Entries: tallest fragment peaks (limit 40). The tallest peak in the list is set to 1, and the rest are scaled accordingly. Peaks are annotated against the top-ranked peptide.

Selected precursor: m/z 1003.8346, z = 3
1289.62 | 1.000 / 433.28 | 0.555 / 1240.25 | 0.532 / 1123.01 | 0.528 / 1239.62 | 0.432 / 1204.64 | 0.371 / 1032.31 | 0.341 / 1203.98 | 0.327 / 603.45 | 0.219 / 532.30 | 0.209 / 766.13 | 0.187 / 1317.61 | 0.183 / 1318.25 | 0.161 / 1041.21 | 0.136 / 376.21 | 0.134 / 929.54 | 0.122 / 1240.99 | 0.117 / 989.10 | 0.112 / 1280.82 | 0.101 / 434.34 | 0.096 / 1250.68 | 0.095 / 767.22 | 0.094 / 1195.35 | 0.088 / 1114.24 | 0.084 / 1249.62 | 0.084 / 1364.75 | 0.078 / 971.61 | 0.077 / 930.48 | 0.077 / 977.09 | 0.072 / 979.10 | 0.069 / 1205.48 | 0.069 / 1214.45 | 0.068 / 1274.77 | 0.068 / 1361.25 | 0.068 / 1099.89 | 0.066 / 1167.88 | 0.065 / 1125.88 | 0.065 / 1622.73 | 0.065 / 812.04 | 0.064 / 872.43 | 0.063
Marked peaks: 376.21 y1 +K(tmt); 433.28 y2 +G; 532.30 y3 +V; 603.45 y4 +A; 929.54 y6 +YY; 1274.77 y9 +DTE; 1249.62 b9; 1364.75 b10 +D; 1622.73 b12 +EE; 812.04 b12++; 1041.21 b16++; 1123.01 b17++ +Y; 1203.98 b18++ +Y; 1239.62 b19++ +A; 1317.61 b21++ +VG; 1032.31 b16-H2O++; 434.34 y2 13C; 930.48 y6 13C
Leading candidate: (tmt)-LVTSLEDDFDEELDTEYYAVGK(tmt)
Match confidence: 0.99
Close rivals: -
Formula: C129[13C]8H207N25[15N]2O48; Calculated mass: 3008.4796 Da; Precursor mass error: +0.8 ppm; Share of listed intensity explained: 51%; Bond coverage: 10 of 21; Protein: Transport and Golgi organization protein 1 homolog (MIA3, Q5JRA6); Neutral mass: 3008.482 Da; Order taken from the database: L1-F9, D14-E16

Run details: Sample: Homo sapiens. The sample: material: cell line lysate. The protease here was trypsin. Mass spectrometer: Orbitrap Fusion. Fragmentation method: CID. Fragment m/z values are accurate only to about 0.5.